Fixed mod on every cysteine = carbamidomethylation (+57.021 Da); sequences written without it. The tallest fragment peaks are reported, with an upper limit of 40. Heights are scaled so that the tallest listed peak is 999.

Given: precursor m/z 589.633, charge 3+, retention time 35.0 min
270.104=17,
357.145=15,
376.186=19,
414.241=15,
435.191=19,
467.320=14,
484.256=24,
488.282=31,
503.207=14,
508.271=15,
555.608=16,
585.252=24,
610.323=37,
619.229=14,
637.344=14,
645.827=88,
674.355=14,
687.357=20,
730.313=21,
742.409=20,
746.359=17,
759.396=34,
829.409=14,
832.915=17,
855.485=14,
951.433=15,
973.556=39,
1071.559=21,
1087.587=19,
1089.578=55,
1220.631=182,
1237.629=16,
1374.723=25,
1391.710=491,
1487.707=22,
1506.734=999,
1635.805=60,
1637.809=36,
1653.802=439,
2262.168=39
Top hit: LFDTAMDTISQGGVRR (confidence 0.90)
Modifications: none | Formula: C74H123N23O25S | Calculated monoisotopic mass: 1765.8781 Da | Intensity explained: 75% | Bond coverage: 6 of 15 | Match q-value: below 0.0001 | Protein match: Ribonucleoside-diphosphate reductase, alpha chain (BKM63_19655, A0A1J7BNB6) | Residues: 154-169 | Measured neutral mass: 1765.877 Da
Identified fragments:
973.556 y9
610.323 y11^2 +MD
645.827 y12^2 +A
1391.710 y13 +T
1506.734 y14 +D
1653.802 y15 +F
376.186 b3 +LFD
855.485 y8-17
1071.559 y10-17
687.357 y13-18^2
1635.805 y15-18
435.191 int FDTA

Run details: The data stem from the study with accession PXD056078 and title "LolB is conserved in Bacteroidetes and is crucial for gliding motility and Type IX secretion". The analysed material came from Flavobacterium johnsoniae. Outer membrane fractions of Flavobacterium johnsoniae wild type and lolA1 or lolB1 deletion strains grown in rich CYE medium were compared by label-free proteomics. The aim was to see which outer membrane proteins and lipoproteins, especially gliding and Type IX secretion components, depend on LolA1 and LolB1. The peptides result from digestion with trypsin. Data were collected on timsTOF Pro.